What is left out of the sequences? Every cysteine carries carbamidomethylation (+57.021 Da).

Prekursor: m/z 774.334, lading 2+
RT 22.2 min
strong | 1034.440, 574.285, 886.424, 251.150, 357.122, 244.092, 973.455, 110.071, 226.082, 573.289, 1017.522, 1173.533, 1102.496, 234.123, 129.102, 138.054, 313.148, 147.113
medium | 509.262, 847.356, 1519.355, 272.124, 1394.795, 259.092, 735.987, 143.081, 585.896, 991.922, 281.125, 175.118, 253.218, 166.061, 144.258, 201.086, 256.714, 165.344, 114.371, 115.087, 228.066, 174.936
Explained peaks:
129.102 y1-H2O
147.113 y1
226.082 b2-H2O
244.092 b2
313.148 int PNT
357.122 b3-H2O
574.285 y5
886.424 y8
973.455 y9
1102.496 y10
1173.533 y11
Leading candidate: ENMAESPNTPNTDK (very strong)
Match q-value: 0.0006; Protein match: Protein phosphatase 1 regulatory subunit (ppp1r12c, A0A671TMA3); Precursor neutral mass: 1546.653 Da; Residues the ladder does not order: E1-N2, P7-T9, P10-D13

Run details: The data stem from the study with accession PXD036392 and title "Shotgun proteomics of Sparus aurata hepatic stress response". Organism(s): Sparus aurata. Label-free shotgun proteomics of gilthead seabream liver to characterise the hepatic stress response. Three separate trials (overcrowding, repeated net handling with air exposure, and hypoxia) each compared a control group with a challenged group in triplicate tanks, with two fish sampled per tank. Enzyme: trypsin. MS used: Q Exactive.